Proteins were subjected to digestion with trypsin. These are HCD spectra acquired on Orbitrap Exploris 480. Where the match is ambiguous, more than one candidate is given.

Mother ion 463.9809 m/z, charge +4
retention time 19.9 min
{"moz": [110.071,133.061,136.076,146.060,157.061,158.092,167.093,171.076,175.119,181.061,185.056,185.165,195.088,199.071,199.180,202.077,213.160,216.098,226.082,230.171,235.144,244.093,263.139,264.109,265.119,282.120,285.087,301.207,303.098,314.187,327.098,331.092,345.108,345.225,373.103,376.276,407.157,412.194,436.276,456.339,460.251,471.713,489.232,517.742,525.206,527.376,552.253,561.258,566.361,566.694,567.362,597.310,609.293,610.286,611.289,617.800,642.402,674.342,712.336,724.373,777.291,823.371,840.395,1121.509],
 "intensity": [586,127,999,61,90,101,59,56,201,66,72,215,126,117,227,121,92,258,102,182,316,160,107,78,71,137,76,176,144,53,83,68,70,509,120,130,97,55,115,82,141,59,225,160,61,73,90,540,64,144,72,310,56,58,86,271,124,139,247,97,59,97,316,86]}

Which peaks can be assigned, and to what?
175.119 → y1 +R
345.225 → y3 +GI
460.251 → y4 +D
597.310 → y5 +H
712.336 → y6 +D
840.395 → y7 +Q
489.232 → y8++ +H
517.742 → y9++ +G
1121.509 → y10 +S
561.258 → y10++
617.800 → y11++ +L
674.342 → y12++ +L
244.093 → b2 +NE
407.157 → b3 +Y
158.092 → y1-NH3
823.371 → y7-NH3
552.253 → y10-H2O++
609.293 → y11-NH3++
226.082 → b2-H2O
216.098 → a2
167.093 → int GH-CO
185.165 → int VL-CO
195.088 → int GH
213.160 → int VL
235.144 → int YV-CO
263.139 → int YV
264.109 → int SGH-H2O
282.120 → int SGH
110.071 → Imm-H
136.076 → Imm-Y

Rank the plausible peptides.
* NEYVLLSGHQDHDGIR (firm)

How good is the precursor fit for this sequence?
The m/z should be 463.9789 in theory, so the error is +4.4 ppm.

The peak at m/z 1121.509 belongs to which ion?
The identity of the m/z 1121.509 peak is y10: the last 10 residues (SGHQDHDGIR), charge 1+.

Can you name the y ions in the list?
y1, y3, y4, y5, y6, y7, y8, y9, y10, y11 and y12.